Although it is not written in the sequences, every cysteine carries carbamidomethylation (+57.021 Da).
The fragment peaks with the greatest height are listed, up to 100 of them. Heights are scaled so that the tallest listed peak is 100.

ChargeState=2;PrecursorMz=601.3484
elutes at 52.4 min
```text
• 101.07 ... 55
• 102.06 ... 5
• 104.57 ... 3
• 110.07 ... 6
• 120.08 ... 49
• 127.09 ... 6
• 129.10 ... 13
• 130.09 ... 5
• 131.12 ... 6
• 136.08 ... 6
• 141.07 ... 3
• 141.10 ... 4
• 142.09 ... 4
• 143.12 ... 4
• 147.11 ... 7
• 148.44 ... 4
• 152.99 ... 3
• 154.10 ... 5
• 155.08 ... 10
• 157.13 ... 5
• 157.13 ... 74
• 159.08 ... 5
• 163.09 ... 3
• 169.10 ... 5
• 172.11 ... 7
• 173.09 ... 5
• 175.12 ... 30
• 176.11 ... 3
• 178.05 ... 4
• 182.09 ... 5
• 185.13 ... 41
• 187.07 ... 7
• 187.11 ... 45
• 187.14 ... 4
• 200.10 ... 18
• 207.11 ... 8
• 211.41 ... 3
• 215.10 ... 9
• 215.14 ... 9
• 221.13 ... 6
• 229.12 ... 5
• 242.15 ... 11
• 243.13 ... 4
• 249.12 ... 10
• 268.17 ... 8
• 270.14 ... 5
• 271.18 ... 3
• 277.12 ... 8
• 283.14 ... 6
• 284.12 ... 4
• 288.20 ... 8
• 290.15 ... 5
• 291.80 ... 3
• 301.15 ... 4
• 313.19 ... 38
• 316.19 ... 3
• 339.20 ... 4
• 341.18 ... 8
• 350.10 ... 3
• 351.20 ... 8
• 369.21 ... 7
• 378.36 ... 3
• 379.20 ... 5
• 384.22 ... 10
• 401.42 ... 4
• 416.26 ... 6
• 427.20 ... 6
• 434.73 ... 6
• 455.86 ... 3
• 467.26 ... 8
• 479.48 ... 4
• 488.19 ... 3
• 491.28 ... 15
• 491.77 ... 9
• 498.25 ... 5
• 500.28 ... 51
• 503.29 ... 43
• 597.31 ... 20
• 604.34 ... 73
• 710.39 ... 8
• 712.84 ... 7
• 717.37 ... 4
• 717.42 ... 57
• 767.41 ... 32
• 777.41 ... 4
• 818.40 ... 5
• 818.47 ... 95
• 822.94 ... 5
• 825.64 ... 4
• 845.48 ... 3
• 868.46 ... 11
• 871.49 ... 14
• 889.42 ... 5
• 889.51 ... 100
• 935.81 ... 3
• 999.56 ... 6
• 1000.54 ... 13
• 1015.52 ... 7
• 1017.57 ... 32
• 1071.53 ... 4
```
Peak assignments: 175.12 [y1], 288.20 [y2], 416.26 [y3], 503.29 [y4], 604.34 [y5], 717.42 [y6], 818.47 [y7], 889.51 [y8], 1017.57 [y9], 185.13 [b2], 313.19 [b3], 384.22 [b4], 271.18 [y2-NH3], 871.49 [y8-H2O], 999.56 [y9-H2O], 1000.54 [y9-NH3], 500.28 [y9-H2O^2], 467.26 [b5-H2O], 157.13 [a2], 155.08 [internal AT-H2O], 172.11 [internal QA-CO], 173.09 [internal AT], 187.14 [internal TL-CO], 200.10 [internal QA], 215.14 [internal TL], 242.15 [internal LQ], 283.14 [internal QAT-H2O], 301.15 [internal QAT], 316.19 [internal TLT], 101.07 [imm Q]
Candidate sequences: {"ALQATLTSQLR": "99%"}
Calculated mass: 1200.6826 Da
Error: -0.3 ppm
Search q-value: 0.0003

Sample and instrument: Source species: Sus scrofa domesticus. Experimental condition: material: cerebellar synaptosome AMPA receptor complexes; treatment: GluA4 nanobody (Nb74) pull-down. The digesting enzyme was trypsin. Measured on Q Exactive Plus (HCD).